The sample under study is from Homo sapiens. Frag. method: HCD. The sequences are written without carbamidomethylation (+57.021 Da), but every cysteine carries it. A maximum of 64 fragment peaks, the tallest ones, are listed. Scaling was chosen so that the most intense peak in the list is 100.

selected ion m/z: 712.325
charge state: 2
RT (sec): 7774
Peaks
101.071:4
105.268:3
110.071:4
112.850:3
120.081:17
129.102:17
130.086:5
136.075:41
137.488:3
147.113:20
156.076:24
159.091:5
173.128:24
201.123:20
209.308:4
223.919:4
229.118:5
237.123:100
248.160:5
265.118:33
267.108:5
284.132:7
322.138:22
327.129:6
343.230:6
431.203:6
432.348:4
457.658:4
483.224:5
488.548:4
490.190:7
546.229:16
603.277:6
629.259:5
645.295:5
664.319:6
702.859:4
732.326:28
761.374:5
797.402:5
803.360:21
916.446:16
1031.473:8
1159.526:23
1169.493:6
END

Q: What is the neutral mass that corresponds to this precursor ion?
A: Multiplying (m/z − 1.00728) by 2 gives a neutral mass of 1422.635 Da.

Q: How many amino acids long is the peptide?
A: 13 residues in total.

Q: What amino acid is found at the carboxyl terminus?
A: Histidine (H).

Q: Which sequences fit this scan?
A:
- TYGADLASVDFQH, probability 99%

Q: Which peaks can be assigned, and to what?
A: a2 at 237.123; imm Y at 136.075; b2 at 265.118; y6 at 732.326; y1 at 156.076; y11 at 1159.526; b3 at 322.138; y7 at 803.360; internal-DL-CO at 201.123; imm F at 120.081; y8 at 916.446; y4 at 546.229; y9 at 1031.473; y2 at 284.132; b5-H2O at 490.190; y3 at 431.203; b6-H2O at 603.277; y2-NH3 at 267.108; y5 at 645.295; internal-DL at 229.118; imm H at 110.071; imm Q at 101.071

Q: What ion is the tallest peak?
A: m/z 237.123 is labelled a2, which refers to the first 2 residues (TY), charge 1+, minus CO.

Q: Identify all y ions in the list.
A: y1, y2, y3, y4, y5, y6, y7, y8, y9 and y11.